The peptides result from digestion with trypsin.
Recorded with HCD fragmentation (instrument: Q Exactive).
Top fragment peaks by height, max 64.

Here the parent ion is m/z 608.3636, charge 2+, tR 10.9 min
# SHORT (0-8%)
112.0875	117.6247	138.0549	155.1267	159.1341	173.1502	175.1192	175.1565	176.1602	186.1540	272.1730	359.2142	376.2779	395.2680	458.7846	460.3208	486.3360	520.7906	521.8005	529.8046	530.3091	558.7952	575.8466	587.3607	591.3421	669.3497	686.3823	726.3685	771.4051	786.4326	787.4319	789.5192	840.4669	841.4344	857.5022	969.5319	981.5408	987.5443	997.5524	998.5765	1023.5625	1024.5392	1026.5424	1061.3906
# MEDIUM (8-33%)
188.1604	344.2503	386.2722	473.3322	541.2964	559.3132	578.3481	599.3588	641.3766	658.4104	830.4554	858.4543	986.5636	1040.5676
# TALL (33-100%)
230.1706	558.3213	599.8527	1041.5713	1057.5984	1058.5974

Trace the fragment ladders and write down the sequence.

Precursor (2+) at m/z 608.3636: neutral mass 1214.713 Da.

y series | from C-terminus | start H2O + H+ (19.018):
y1 376.2779: +357.2601 = K(+229.16)
y2 473.3322: +97.0543 = P
y4 658.4104: +185.0782 = a gap that may be A + N, or G + Q (this step gives no order)
y6 830.4554: +172.0450 = a gap that may be D + G (this step gives no order)
Step from the final y ion to the whole peptide (MH+): 385.26 = R with the terminal +229.16

b ions in order from the N-terminus, measured from a proton (1.007):
b1 386.2722: +385.2649 = R with the terminal +229.16
b3 558.3213: +172.0491 = a gap that may be D + G (this step gives no order)
b4 686.3823: +128.0610 = Q
Step from the last b ion to MH+ less water: 511.33 = a stretch of undetermined residues

b 686.3823 plus y 473.3322 differs from the neutral mass plus two protons by 57.01 = G

These steps get as far as [TMT6plex]-R<172.0491>QGPK[TMT6plex], leaving the gaps open.

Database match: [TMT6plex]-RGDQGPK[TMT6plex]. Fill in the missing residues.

GD weighs 172.048, for the gap of 172.0491.
Its calculated mass is 1214.714 Da, and the precursor gives 1214.713.

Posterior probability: 98%
Marked peaks: 376.28 y1, 473.33 y2, 658.41 y4, 830.46 y6, 386.27 b1, 558.32 b3, 686.38 b4, 541.30 b3-NH3, 669.35 b4-NH3, 726.37 b5-NH3, 599.36 prec-H2O++, 599.85 prec-NH3++, 112.09 imm R-NH3, 230.17 intact tag